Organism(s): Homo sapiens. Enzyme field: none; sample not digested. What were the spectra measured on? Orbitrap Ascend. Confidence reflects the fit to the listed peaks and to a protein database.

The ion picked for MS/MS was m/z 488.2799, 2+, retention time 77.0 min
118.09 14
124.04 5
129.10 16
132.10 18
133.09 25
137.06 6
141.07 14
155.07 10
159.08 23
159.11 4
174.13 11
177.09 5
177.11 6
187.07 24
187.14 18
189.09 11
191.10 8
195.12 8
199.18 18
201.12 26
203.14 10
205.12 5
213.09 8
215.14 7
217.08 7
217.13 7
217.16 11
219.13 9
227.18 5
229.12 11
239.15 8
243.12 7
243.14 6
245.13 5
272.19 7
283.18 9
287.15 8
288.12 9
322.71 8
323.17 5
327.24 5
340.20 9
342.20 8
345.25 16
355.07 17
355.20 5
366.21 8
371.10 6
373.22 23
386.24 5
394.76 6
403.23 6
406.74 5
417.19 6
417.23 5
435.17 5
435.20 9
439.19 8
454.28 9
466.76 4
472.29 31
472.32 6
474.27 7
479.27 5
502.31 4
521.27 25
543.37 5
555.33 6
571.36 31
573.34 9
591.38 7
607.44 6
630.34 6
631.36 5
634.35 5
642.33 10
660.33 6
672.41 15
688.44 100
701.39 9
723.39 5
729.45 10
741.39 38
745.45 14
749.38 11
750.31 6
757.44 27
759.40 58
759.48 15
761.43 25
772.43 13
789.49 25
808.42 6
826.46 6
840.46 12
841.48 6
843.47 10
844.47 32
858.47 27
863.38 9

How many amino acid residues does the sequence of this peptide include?
Peptide length = 9 residues.

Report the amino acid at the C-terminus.
Valine, written V.

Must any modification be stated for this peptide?
None to report.

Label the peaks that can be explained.
y1 +V: 118.09
y2 +V: 217.16
y5 +FKV: 591.38
y6 +P: 688.44
y7 +T: 789.49
b2 +GE: 187.07
b3 +T: 288.12
b7: 759.40
b8 +V: 858.47
y7-H2O++: 386.24
b6-H2O: 642.33
b7-H2O: 741.39
b8-H2O: 840.46
a2: 159.08
precursor-H2O++: 479.27
internal KVV: 327.24
internal PFK: 373.22
internal PFKV: 472.29
internal TPFK: 474.27
internal PFKVV: 571.36

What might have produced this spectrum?
GETPFKVVV
Posterior probability: 0.99

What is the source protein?
Protein O-glucosyltransferase 3 (POGLUT3, Q7Z4H8), residues 68 to 76.

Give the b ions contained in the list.
b2, b3, b7 and b8.

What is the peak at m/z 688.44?
m/z 688.44 represents y6, namely the last 6 residues (PFKVVV), charge 1+.

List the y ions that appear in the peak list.
y1, y2, y5, y6 and y7.